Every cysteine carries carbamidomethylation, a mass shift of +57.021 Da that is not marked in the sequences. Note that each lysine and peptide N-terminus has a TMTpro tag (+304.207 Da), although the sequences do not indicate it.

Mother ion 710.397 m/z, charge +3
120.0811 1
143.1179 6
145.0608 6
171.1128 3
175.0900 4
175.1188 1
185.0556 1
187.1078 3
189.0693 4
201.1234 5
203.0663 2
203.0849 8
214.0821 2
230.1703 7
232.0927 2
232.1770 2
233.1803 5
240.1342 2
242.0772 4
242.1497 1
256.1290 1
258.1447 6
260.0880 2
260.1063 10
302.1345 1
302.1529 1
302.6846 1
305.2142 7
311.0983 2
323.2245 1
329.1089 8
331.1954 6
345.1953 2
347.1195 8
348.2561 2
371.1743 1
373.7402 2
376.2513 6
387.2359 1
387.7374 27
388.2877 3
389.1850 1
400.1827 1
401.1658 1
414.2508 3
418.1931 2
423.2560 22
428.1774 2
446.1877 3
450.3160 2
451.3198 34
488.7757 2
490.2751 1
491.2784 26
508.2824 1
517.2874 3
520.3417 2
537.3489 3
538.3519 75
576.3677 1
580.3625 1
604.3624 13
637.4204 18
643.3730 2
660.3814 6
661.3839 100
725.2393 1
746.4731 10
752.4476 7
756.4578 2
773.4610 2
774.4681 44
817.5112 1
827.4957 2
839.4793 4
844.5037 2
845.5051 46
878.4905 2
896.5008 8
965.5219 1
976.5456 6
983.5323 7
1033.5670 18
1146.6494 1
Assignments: 451.3198 -> y1; 538.3519 -> y2; 637.4204 -> y3; 752.4476 -> y4; 839.4793 -> y5; 896.5008 -> y6; 983.5323 -> y7; 376.2513 -> b1; 491.2784 -> b2; 604.3624 -> b3; 661.3839 -> b4; 774.4681 -> b5; 845.5051 -> b6; 976.5456 -> b7; 1033.5670 -> b8; 1146.6494 -> b9; 520.3417 -> y2-H2O; 878.4905 -> y6-H2O; 965.5219 -> y7-H2O; 643.3730 -> b4-H2O; 756.4578 -> b5-H2O; 827.4957 -> b6-H2O; 348.2561 -> a1; 576.3677 -> a3; 746.4731 -> a5; 817.5112 -> a6; 143.1179 -> internal IG-CO; 145.0608 -> internal SG; 171.1128 -> internal IG; 175.0900 -> internal AM-CO; 185.0556 -> internal SD-H2O; 187.1078 -> internal VS; 189.0693 -> internal MG; 201.1234 -> internal IS; 203.0663 -> internal SD; 203.0849 -> internal AM; 214.0821 -> internal SGS-H2O; 232.0927 -> internal SGS; 240.1342 -> internal GIS-H2O; 242.0772 -> internal GSD-H2O; 242.1497 -> internal GIA; 258.1447 -> internal GIS; 260.0880 -> internal GSD; 260.1063 -> internal AMG; 302.1345 -> internal SDV; 302.1529 -> internal MGI; 347.1195 -> internal SGSD; 389.1850 -> internal MGIS; 305.2142 -> cleaved tag
Interpretation: ADIGIAMGISGSDVSK, probability 0.99
PTMs: only the fixed ones
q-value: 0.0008
Protein match: Sodium/potassium-transporting ATPase subunit alpha-2 (Atp1a2, P06686)
Position in protein: 725-740
Protein's organism: Rattus norvegicus
Observed mass: 2128.169 Da
Order not fixed by the main ion series: none

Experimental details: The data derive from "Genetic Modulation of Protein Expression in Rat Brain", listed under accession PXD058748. Sample from Rattus norvegicus. Recorded for this sample: material: whole brain. The digest was prepared with trypsin. Run on Orbitrap Fusion, fragmented with HCD.